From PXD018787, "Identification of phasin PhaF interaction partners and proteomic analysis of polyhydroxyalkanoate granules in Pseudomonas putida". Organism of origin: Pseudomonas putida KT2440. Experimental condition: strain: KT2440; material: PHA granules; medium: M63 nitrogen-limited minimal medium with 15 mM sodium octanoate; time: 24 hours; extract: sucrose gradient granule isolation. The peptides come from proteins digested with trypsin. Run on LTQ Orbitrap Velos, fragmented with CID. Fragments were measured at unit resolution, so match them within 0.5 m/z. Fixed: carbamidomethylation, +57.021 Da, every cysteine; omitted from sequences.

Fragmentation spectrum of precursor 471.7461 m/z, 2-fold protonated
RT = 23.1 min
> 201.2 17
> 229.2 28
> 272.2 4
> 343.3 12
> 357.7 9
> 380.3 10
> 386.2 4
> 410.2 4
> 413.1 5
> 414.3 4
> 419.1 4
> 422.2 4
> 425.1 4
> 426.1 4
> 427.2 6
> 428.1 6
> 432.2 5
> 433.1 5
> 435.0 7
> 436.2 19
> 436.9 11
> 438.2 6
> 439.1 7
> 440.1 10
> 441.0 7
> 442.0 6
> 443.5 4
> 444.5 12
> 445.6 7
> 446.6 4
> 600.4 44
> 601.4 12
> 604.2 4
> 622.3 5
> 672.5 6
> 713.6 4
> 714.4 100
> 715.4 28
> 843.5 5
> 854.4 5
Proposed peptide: VENPDLQK - 98%
Calculated monoisotopic mass: 941.4818 Da | Precursor mass error: -4.4 ppm | Backbone bonds with an ion: 3 of 7 | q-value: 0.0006 | Protein's organism: Pseudomonas putida | Measured neutral mass: 941.478 Da | Stretches of unproven order: P4-K8
Annotation:
201.2  a2
229.2  b2
343.3  b3
357.7  y6^2+
600.4  y5
601.4  y5 13C
714.4  y6
715.4  y6 13C
843.5  y7